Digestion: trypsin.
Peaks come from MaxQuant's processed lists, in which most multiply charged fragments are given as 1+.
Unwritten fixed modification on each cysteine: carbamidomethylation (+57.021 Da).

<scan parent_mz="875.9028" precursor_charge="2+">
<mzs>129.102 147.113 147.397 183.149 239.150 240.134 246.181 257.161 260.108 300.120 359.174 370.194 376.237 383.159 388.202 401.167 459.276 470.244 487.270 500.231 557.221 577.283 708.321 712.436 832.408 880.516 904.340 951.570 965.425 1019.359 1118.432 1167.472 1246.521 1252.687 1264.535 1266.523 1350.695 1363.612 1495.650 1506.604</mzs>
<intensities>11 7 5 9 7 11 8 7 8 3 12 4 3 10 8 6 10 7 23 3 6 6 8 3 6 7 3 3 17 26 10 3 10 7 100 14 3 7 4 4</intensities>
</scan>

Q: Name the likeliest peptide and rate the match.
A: KQMVPSDGAEMSEDVK (prob. 98%)

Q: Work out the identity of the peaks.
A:
129.102 y_1-H2O
147.113 y_1
239.150 b_2-H2O
240.134 b_2-NH3
246.181 y_2
257.161 b_2
260.108 QM internal
300.120 PSD internal
359.174 QMV internal
370.194 b_3-H2O
388.202 b_3
459.276 a_4
470.244 b_4-NH3
487.270 b_4
557.221 PSDGAE internal
577.283 y_5
708.321 y_6
965.425 y_9
1167.472 y_11
1246.521 y_12-H2O
1264.535 y_12
1363.612 y_13

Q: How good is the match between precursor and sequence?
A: The calculated value is m/z 875.9029, and the resulting error is -0.2 ppm.

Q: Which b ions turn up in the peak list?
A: b2, b3 and b4.

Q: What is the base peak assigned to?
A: m/z 1264.535 is assigned as y_12, that is, the last 12 residues (PSDGAEMSEDVK), charge 1+.